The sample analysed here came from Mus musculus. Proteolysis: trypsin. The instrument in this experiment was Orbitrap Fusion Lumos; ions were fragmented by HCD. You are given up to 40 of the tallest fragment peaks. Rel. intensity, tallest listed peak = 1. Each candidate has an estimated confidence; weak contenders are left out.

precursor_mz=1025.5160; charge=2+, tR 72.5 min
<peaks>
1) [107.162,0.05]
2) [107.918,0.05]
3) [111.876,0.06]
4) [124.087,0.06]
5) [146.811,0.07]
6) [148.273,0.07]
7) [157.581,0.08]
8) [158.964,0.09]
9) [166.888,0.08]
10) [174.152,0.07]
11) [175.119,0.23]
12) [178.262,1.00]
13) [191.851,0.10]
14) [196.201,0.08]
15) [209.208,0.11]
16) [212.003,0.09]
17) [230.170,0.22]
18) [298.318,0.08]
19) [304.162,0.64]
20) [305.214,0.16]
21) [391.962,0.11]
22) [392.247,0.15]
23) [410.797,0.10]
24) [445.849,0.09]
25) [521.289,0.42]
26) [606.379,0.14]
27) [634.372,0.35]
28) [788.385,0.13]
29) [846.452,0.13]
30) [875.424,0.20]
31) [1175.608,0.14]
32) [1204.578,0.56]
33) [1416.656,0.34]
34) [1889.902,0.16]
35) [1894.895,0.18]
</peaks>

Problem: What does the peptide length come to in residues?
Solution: Residue count: 16.

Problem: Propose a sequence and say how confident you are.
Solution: [TMTpro]-SELPDSIESALQGDER
Match confidence: 0.99
Competing matches: n/a

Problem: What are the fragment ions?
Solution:
304.162,y2
1204.578,y11
521.289,b2
634.372,b3
1416.656,y13
175.119,y1
875.424,y8
305.214,cleaved tag
392.247,b1
1175.608,b8
606.379,a3
846.452,b5
788.385,y7

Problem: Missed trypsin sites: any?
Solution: None present.

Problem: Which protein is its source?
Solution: E3 ubiquitin-protein ligase HECTD1 (Hectd1, Q69ZR2), residues 300 to 315.